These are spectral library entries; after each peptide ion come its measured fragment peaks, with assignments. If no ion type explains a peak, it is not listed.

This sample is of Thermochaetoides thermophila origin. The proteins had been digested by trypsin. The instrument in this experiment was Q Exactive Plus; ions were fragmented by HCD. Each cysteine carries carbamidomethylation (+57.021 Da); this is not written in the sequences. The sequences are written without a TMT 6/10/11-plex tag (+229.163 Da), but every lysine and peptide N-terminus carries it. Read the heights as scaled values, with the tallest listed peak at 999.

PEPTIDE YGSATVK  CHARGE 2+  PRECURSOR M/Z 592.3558
136.075	329	Imm-Y
230.170	999	tag ion
365.238	176	a1
376.275	659	y1
393.232	288	b1
475.341	125	y2
583.354	112	precursor-H2O++
608.318	153	b4
709.372	242	b5
734.458	124	y5
791.484	409	y6
808.442	235	b6
Certainty: confident

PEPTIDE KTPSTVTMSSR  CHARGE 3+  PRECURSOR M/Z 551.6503
158.092	201	y1-NH3
175.119	525	y1
230.170	541	tag ion
294.217	245	b1++
344.741	499	b2++
436.783	285	b4++
487.306	393	b5++
536.841	598	b6++
545.647	999	precursor-H2O+++
578.359	252	b7-H2O++
581.270	403	y5
587.365	954	b7++
652.885	332	b8++
680.339	232	y6
696.401	370	b9++
739.910	198	b10++
740.412	203	b10++ isotope
740.907	250	b10++ 2nd isotope
781.386	274	y7
868.420	230	y8
965.469	838	y9
1066.518	327	y10
Certainty: confident